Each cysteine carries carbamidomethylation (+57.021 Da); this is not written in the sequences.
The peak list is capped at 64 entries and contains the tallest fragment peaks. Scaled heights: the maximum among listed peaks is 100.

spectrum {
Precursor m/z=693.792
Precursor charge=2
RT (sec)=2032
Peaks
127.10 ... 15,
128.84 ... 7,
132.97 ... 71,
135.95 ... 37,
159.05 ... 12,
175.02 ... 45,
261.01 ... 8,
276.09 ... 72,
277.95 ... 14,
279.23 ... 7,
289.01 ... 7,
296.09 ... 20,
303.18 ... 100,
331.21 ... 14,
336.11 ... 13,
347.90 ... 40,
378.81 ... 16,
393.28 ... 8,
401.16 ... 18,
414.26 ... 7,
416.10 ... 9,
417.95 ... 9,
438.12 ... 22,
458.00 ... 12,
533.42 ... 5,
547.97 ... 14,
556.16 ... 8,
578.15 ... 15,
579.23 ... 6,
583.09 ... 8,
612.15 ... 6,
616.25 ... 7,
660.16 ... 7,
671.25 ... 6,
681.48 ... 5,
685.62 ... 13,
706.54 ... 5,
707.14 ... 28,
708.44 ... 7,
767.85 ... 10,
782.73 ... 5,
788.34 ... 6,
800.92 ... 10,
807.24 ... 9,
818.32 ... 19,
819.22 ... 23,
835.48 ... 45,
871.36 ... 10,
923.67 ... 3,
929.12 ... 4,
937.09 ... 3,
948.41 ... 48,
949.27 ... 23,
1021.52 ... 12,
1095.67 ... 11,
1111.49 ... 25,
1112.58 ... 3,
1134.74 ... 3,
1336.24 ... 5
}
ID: DCYLQECDKR
Chance of being right: 0.99
Modified residues: only the fixed ones | Molecular formula: C55H87N17O21S2 | Monoisotopic mass: 1385.5704 Da | Explained intensity: 51% | Bonds covered: 7 of 9 | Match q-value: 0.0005 | From protein: Thrombospondin-1 (thbs1b, F1QL35) | Protein positions: 423-432 | Species: Danio rerio
What each peak is:
y1	175.02
y2	303.18
y4	578.15
y5	707.14
y6	835.48
y7	948.41
y8	1111.49
y8^2	556.16
b2	276.09
y3-NH3	401.16
y6-NH3	818.32
y3 or y6^2	417.95
prec-NH3^2	685.62
immonium Y	135.95
y4 M+1	579.23
y7 M+1	949.27
y8 M+1	1112.58

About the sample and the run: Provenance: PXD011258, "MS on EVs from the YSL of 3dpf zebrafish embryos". Species sampled: Danio rerio. The study characterises extracellular vesicles (exosomes) in zebrafish using CD63-pHluorin as a marker. EVs from cultured zebrafish fibroblasts were profiled first. Then EVs from dissociated 3 dpf embryos expressing CD63-pHluorin in the yolk syncytial layer were enriched by GFP-trap and compared with a background pull-down from non-expressing control embryos. enzyme=trypsin. Setup: LTQ Orbitrap, HCD. Fragment masses are of low resolution, good to about 0.5 m/z.